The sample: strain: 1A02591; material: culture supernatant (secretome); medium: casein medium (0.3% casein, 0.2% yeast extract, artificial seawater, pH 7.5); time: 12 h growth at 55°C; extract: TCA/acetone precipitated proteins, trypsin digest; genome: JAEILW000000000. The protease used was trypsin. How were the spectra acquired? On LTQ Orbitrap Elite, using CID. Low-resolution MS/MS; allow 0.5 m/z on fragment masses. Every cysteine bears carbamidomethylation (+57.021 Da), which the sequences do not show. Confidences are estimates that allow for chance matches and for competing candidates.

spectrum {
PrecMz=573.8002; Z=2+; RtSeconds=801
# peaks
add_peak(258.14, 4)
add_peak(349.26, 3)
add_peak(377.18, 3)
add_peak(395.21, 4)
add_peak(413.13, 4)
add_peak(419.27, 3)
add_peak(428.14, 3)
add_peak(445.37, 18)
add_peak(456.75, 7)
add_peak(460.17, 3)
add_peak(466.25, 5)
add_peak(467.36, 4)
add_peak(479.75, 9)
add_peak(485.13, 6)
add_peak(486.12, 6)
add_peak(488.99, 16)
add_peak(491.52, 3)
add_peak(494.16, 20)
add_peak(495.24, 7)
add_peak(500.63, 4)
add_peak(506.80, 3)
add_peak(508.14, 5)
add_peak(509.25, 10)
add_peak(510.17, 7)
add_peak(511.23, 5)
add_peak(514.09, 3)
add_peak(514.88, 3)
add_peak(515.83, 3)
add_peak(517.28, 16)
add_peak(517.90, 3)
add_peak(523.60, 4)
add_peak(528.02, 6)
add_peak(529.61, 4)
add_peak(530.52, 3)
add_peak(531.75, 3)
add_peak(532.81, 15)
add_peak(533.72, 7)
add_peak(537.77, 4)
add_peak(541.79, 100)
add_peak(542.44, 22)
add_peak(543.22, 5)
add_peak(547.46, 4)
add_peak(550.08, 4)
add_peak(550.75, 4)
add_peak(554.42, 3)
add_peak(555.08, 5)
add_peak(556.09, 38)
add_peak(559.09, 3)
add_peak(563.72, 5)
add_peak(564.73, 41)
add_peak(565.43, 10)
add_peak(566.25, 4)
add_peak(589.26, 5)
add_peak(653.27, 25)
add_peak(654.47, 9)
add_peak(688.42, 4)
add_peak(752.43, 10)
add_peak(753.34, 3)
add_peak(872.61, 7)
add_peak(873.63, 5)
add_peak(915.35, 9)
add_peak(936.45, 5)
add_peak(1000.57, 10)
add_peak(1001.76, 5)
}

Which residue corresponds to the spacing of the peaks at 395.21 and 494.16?
The observed gap, 98.95, agrees with the residue mass of valine (V), 99.07.

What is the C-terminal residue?
Lysine, K.

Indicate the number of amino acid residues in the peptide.
Its length is 11 residues.

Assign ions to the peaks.
564.73 is p-H2O²⁺, 653.27 is y6, 494.16 is b5, 445.37 is y8²⁺, 517.28 is y10²⁺, 488.99 is y9²⁺, 752.43 is y7, 1000.57 is b10, 479.75 is y9-H2O²⁺, 654.47 is y6 iso1, 495.24 is b5 iso1, 1001.76 is b10 iso1, 395.21 is b4, 753.34 is y7 iso1, 419.27 is y4, 377.18 is b4-H2O

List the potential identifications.
1. IGSHVSM[Oxidation]SGKK, 0.99

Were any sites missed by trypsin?
No cut occurred after K10, so the count is 1.

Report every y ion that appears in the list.
y4, y6, y7, y8, y9 and y10.

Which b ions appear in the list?
b4, b5 and b10.